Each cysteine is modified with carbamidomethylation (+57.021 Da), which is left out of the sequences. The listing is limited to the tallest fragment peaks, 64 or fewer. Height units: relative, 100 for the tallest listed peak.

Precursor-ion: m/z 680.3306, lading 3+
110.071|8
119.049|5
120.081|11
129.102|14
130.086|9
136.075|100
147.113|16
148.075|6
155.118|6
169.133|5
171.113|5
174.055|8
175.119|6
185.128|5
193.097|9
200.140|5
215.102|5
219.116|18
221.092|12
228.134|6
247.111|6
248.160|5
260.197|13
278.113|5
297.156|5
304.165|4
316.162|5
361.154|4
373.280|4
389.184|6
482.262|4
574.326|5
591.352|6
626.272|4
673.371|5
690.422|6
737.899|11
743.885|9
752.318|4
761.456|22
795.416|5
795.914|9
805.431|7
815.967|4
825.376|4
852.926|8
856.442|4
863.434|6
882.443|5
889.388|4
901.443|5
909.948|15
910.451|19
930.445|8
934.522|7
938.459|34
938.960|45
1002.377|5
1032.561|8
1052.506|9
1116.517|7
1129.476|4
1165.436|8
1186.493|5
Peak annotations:
- y1, 147.113
- y2, 260.197
- y3, 373.280
- y4, 591.352
- y5, 690.422
- y6, 761.456
- y12(2+), 737.899
- y13(2+), 795.416
- y14(2+), 852.926
- y15(2+), 909.948
- y16(2+), 938.459
- b2, 221.092
- b10, 1165.436
- y1-18, 129.102
- y1-17, 130.086
- y4-17, 574.326
- y15-17(2+), 901.443
- a2, 193.097
- int. AV, 171.113
- int. IA, 185.128
- int. AVW(diox), 389.184
- immonium Y, 136.075
- y13(2+) 13C, 795.914
- y15(2+) 13C, 910.451
- y16(2+) 13C, 938.960
Suggested sequence: YGNDDERADEIAVW(diox)LLK, probability 90%
PTMs: dioxidation on W14 | Elemental formula: C89H135N23O32 | Theoretical neutral mass: 2037.9643 Da | Backbone bonds with an ion: 12 of 16 | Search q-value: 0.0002 | Observed mass: 2037.970 Da | Residues whose order the peaks leave open: E6-E10

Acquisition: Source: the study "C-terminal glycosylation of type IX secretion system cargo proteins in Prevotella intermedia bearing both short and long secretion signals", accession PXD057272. The origin of the sample is Prevotella intermedia ATCC 25611 = DSM 20706. The digestion used trypsin. The instrument used was Orbitrap Fusion Lumos.